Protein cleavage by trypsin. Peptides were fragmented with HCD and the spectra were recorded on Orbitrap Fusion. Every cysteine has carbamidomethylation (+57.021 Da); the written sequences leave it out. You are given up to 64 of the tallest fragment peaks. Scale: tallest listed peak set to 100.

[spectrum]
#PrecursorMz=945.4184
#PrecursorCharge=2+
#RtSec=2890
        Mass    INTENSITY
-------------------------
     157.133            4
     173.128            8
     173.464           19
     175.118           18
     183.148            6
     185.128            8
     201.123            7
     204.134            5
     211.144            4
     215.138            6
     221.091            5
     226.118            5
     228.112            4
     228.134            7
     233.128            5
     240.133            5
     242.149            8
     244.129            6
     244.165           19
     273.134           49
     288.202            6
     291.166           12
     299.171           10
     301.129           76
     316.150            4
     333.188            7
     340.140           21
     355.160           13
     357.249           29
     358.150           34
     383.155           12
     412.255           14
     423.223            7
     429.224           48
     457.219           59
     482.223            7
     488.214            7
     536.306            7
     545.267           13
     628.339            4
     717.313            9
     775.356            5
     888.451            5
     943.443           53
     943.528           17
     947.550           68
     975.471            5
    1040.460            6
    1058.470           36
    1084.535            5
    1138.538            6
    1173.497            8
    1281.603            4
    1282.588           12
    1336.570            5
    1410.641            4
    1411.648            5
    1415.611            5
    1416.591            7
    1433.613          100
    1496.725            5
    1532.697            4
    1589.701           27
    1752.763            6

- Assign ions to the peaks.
  y12 (1433.613), b2 (301.129), b4 (457.219), y8 (943.443), a2 (273.134), a4 (429.224), y9 (1058.470), b3 (358.150), y14 (1589.701), b3-H2O (340.140), y1 (175.118), y12^2 (717.313), y10 (1173.497), y12-NH3 (1416.591), y15 (1752.763), internal YG (221.091), y12-H2O (1415.611), y11 (1336.570)

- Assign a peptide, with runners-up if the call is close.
  HYGVPYDN[+0.9840]GVCAAFYR (confidence 0.99)

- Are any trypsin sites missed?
  Count: 0.

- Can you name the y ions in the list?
  y1, y8, y9, y10, y11, y12, y14 and y15.